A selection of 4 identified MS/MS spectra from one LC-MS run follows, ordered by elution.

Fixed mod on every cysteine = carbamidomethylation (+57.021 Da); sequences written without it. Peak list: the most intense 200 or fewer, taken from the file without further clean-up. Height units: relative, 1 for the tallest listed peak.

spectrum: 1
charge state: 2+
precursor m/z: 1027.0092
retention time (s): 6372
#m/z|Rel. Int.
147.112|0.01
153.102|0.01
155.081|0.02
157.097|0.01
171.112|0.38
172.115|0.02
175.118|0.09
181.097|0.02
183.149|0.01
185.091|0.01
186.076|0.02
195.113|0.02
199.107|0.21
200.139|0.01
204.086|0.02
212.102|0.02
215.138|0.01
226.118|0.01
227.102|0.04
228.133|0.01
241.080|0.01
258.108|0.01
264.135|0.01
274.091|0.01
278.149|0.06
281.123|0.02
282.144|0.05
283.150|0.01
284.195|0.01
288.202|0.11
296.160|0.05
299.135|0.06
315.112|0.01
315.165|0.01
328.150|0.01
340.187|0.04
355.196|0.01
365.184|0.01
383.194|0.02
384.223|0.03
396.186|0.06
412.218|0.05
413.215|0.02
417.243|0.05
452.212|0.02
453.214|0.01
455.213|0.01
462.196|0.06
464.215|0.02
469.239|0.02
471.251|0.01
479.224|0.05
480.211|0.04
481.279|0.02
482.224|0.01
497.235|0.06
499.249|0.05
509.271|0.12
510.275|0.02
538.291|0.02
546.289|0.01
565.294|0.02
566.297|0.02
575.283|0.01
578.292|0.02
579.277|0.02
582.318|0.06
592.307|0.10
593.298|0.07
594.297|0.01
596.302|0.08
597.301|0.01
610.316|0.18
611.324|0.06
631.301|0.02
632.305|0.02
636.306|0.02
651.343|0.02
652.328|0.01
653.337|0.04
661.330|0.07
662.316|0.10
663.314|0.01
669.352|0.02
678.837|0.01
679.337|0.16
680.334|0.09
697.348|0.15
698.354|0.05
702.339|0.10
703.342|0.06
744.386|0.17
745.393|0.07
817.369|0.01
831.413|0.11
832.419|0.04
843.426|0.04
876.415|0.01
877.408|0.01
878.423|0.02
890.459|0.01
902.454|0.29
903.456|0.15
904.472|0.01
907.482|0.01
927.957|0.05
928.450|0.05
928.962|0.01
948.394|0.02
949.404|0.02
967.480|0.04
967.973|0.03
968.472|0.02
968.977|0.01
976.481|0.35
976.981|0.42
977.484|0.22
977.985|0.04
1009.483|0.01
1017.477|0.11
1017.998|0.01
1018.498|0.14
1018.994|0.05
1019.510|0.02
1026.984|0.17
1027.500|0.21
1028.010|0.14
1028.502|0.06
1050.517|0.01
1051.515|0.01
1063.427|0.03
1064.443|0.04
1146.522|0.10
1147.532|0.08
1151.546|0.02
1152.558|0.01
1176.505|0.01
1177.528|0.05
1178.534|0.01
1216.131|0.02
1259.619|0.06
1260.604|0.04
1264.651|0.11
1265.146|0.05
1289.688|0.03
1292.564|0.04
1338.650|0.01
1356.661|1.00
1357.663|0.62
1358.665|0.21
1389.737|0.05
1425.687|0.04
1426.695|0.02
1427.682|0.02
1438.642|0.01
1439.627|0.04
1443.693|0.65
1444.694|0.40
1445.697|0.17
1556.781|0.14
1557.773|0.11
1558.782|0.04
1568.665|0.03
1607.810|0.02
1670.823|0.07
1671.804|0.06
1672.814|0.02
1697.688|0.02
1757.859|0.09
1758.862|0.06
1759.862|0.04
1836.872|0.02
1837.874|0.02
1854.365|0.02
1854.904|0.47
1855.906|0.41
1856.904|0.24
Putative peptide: TPPSNLSPIEDASPTEELR [99%]
Elemental formula: C87H141N23O34 | Theoretical neutral mass: 2052.0011 Da | Bond coverage: 17 of 18
Peak identities:
157.10: PS-CO internal
171.11: a2
172.12: a2+i
175.12: y1
181.10: b2-H2O
185.09: PS internal
195.11: PP internal
199.11: b2
200.14: NL-CO internal
228.13: NL internal
264.14: PPS-H2O internal
278.15: b3-H2O
281.12: PSN-H2O internal
282.14: PPS internal
283.15: PPS internal+i
288.20: y2
296.16: b3
299.14: PSN internal
315.17: SNL internal
328.15: PTE internal
340.19: PIE internal
355.20: a4
365.18: b4-H2O
383.19: b4
396.19: PPSN internal
412.22: PSNL internal
417.24: y3
455.21: PIED internal
469.24: a5
479.22: b5-H2O
480.21: b5-NH3
497.24: b5
499.25: PSNLS internal
509.27: PPSNL internal
510.28: PPSNL internal+i
546.29: y4
592.31: b6-H2O
593.30: b6-NH3
594.30: b6-NH3+i
596.30: PPSNLS internal
597.30: PPSNLS internal+i
610.32: b6
611.32: b6+i
669.35: a7
678.84: y12²⁺
679.34: b7-H2O
680.33: b7-H2O+i
697.35: b7
698.35: b7+i
744.39: y6
745.39: y6+i
831.41: y7
832.42: y7+i
890.46: b9-NH3
902.45: y8
903.46: y8+i
907.48: b9
927.96: y17²⁺
967.48: y18-H2O²⁺
976.48: y18²⁺
976.98: y18²⁺+i
977.48: y18²⁺+2i
977.99: y18²⁺+3i
1017.48: y9
1018.00: parent-H2O²⁺
1018.50: parent-NH3²⁺
1018.99: parent-NH3²⁺+i
1146.52: y10
1147.53: y10+i
1151.55: b11
1152.56: b11+i
1259.62: y11
1338.65: y12-H2O
1356.66: y12
1357.66: y12+i
1358.67: y12+2i
1425.69: y13-H2O
1426.70: y13-H2O+i
1443.69: y13
1444.69: y13+i
1445.70: y13+2i
1556.78: y14
1557.77: y14+i
1558.78: y14+2i
1670.82: y15
1757.86: y16
1758.86: y16+i
1759.86: y16+2i
1836.87: y17-H2O
1837.87: y17-H2O+i
1854.90: y17
1855.91: y17+i
1856.90: y17+2i
Apparently also in the isolation window: KVQEEFDIDMDAPETER (2+, m/z 1026.46): y5 631.30, y6 702.34, y7 817.37, y9 1063.43

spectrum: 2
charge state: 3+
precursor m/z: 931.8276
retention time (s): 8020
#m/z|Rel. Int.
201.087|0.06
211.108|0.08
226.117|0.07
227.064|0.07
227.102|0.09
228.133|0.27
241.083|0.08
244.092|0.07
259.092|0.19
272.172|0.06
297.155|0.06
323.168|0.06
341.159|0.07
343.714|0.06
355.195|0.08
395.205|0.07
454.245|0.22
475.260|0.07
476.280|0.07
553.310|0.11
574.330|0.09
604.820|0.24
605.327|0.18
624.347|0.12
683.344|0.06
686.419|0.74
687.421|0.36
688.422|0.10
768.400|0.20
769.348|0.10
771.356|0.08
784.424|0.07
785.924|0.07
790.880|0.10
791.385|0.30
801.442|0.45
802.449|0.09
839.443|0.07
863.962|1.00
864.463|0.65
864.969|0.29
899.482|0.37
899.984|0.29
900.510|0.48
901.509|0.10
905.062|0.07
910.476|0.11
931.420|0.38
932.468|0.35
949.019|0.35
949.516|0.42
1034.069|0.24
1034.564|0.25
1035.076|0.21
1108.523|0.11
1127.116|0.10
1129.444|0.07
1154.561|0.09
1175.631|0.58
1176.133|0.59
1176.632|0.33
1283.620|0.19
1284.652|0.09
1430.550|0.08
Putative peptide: LNSEPWGLVAPPQPVPPTEGRPGIER [90%]
Elemental formula: C126H197N35O37 | Theoretical neutral mass: 2792.4610 Da | Bond coverage: 8 of 25 | Protein match: Ankyrin repeat domain 34A (ANKRD34A, G7MG31) | Location: 245-270
Peak identities:
211.11: b2-NH3
228.13: b2
297.16: b3-H2O
323.17: PPQ internal
341.16: PWG internal
454.25: PWGL internal
553.31: y5-H2O
604.82: y11²⁺
605.33: y11²⁺+i
624.35: PWGLVA internal
863.96: y16²⁺
864.46: y16²⁺+i
864.97: y16²⁺+2i
899.48: y17²⁺
899.98: y17²⁺+i
949.02: y18²⁺
949.52: y18²⁺+i
1034.07: y20²⁺
1034.56: y20²⁺+i
1127.12: y21²⁺
1175.63: y22²⁺
1176.13: y22²⁺+i
1176.63: y22²⁺+2i

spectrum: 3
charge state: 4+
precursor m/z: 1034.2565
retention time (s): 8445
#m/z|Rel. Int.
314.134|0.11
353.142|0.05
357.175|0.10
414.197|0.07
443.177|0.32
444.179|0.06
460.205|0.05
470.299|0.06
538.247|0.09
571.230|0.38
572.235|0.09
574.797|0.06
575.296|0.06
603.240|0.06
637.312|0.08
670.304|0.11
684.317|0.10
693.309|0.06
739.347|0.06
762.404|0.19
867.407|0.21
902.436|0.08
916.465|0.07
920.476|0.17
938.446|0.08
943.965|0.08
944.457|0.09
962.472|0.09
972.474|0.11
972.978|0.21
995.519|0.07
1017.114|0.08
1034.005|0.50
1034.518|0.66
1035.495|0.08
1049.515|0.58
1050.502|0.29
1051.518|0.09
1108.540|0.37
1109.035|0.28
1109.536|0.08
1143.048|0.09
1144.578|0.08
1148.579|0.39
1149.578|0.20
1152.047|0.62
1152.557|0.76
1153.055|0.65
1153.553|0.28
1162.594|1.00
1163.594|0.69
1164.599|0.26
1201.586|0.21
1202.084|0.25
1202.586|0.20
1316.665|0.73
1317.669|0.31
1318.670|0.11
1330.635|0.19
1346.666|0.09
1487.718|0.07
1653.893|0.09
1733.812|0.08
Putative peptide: LSAEYEKVELPSEEQVSGSQGPSEEKPAPLATEVFDEK [90%]
Elemental formula: C180H281N43O68 | Theoretical neutral mass: 4132.9852 Da | Bond coverage: 16 of 37
Peak identities:
314.13: PSE internal
357.18: EQV internal
443.18: PSEE internal
444.18: PSEE internal+i
470.30: KVEL internal
538.25: y4
571.23: PSEEQ internal
572.24: PSEEQ internal+i
574.80: y10²⁺
575.30: y10²⁺+i
637.31: y5
670.30: PSEEQV internal
693.31: b6
739.35: y21³⁺
867.41: y7
916.47: b16²⁺
920.48: b8
938.45: y8
943.97: y17²⁺
972.47: y18²⁺
972.98: y18²⁺+i
1049.52: b9
1108.54: y21²⁺
1109.04: y21²⁺+i
1109.54: y21²⁺+2i
1143.05: y22-H2O²⁺
1144.58: b10-H2O
1148.58: y10
1149.58: y10+i
1152.05: y22²⁺
1152.56: y22²⁺+i
1153.06: y22²⁺+2i
1153.55: y22²⁺+3i
1162.59: b10
1163.59: b10+i
1164.60: b10+2i
1201.59: y23²⁺
1202.08: y23²⁺+i
1202.59: y23²⁺+2i
1316.67: y12
1317.67: y12+i
1318.67: y12+2i
1346.67: b12

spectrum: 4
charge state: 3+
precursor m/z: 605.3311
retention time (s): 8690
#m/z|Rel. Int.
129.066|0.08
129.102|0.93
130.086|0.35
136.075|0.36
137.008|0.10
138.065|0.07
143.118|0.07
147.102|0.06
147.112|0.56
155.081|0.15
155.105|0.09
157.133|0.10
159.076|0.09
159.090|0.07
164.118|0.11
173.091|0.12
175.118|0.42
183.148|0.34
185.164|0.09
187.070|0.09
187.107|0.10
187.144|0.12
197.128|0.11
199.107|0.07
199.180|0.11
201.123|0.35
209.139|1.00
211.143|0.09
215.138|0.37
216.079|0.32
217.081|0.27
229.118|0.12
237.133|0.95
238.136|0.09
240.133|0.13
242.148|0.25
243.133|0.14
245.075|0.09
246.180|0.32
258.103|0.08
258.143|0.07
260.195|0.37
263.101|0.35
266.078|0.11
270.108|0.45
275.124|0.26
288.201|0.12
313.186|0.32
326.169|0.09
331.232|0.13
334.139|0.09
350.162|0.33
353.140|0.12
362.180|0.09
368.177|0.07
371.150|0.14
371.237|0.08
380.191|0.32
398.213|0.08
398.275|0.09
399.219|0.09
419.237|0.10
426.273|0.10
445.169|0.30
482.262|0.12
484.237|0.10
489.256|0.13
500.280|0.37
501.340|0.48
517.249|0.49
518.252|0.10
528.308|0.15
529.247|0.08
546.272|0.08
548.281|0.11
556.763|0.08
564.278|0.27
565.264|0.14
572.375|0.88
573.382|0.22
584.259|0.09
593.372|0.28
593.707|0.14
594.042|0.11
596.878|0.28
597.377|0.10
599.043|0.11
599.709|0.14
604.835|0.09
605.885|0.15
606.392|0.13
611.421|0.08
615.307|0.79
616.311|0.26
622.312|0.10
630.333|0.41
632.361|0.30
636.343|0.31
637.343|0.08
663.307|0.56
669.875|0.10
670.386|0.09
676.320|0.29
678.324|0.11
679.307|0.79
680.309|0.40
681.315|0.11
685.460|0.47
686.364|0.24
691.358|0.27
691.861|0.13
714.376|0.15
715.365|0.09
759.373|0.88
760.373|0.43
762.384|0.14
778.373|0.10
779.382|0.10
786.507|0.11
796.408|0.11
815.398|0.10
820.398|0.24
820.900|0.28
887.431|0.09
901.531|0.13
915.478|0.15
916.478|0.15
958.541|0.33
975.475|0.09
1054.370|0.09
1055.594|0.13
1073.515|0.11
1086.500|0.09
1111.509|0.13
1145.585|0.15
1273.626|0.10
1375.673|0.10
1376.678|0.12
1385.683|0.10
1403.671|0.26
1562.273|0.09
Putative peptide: LEHHLEPGDTLAGLALK [99%]
Elemental formula: C81H132N22O25 | Theoretical neutral mass: 1812.9734 Da | Bond coverage: 13 of 16
Peak identities:
129.10: y1-H2O
130.09: y1-NH3
147.11: y1
215.14: a2
242.15: LAG internal
243.13: b2
260.20: y2
270.11: PGD internal
313.19: AGLA internal
331.23: y3
362.18: b3-H2O
380.19: b3
484.24: PGDTL internal
489.26: a4
501.34: y5
517.25: b4
518.25: b4+i
528.31: y11²⁺
565.26: b10²⁺
572.38: y6
573.38: y6+i
630.33: b5
685.46: y7
759.37: b6
760.37: b6+i
786.51: y8
901.53: y9
1055.59: y11
1111.51: b10-H2O

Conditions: The study covers Macaca mulatta and Rattus norvegicus. Recorded for this sample: material: dorsolateral prefrontal cortex; time: 19.5 years of age; age group: aged, low tau phosphorylation; extract: heat-stable fraction, total lysate (unenriched). The digesting enzyme was trypsin. Instrument of acquisition: Q Exactive.